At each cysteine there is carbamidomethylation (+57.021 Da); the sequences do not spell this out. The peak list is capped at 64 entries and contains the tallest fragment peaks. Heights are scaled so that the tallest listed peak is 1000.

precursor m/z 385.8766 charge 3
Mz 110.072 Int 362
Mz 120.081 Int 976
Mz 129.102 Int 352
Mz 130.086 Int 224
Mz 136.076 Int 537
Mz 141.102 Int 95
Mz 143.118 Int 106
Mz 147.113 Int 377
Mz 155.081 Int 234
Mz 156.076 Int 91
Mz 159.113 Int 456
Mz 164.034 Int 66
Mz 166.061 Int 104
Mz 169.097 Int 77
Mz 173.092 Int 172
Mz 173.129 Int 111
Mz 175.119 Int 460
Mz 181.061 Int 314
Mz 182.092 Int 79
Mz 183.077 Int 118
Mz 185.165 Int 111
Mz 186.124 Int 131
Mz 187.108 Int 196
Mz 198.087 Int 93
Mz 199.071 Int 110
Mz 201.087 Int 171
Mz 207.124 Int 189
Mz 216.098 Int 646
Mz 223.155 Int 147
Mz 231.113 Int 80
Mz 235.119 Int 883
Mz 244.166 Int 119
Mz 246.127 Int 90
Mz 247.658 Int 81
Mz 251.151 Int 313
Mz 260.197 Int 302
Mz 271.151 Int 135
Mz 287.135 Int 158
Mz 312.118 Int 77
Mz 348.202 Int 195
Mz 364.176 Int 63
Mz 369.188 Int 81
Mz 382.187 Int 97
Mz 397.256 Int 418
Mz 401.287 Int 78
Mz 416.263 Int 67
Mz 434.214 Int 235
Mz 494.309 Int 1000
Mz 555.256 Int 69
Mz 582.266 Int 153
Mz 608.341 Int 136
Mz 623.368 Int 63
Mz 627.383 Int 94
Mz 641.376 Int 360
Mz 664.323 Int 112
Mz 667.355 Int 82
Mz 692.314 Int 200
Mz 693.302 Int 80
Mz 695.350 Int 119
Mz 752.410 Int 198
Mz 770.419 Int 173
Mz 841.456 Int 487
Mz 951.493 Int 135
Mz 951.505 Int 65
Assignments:
- y1+ +K, 147.113
- y2+ +I, 260.197
- y3+ +H, 397.256
- y4+ +P, 494.309
- y4++, 247.658
- y5+ +F, 641.376
- y6+ +E, 770.419
- y7+ +A, 841.456
- b2+ +VS, 187.108
- y1-H2O+, 129.102
- y1-NH3+, 130.086
- y6-H2O+, 752.410
- y8-H2O+, 951.505
- b2-H2O+, 169.097
- a2+, 159.113
- int AE-CO, 173.092
- int AE-H2O, 183.077
- int SQ-H2O, 198.087
- int AE, 201.087
- int PH-CO, 207.124
- int SQ, 216.098
- int HI-CO, 223.155
- int PH, 235.119
- int HI, 251.151
- int SQA, 287.135
- int PHI, 348.202
- int FPH, 382.187
- imm. H, 110.072
- imm. F, 120.081
Likeliest peptide: VSQAEFPHIK
Reliability: near certain
Chemical formula: C53H82N14O15
Calculated monoisotopic mass: 1154.6084 Da
Error: -0.4 ppm
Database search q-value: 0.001
Observed mass: 1154.608 Da

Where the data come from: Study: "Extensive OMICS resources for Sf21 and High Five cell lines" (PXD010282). The study's record names Spodoptera frugiperda and Trichoplusia ni. Experimental condition: strain: Sf21; material: cells; extract: tryptic peptides, high pH reversed-phase prefractionated; method: MaxQuant Andromeda peak list, HCD FTMS. Proteins were subjected to digestion with trypsin. Fragments with a clear isotope pattern were recalculated as singly charged ions.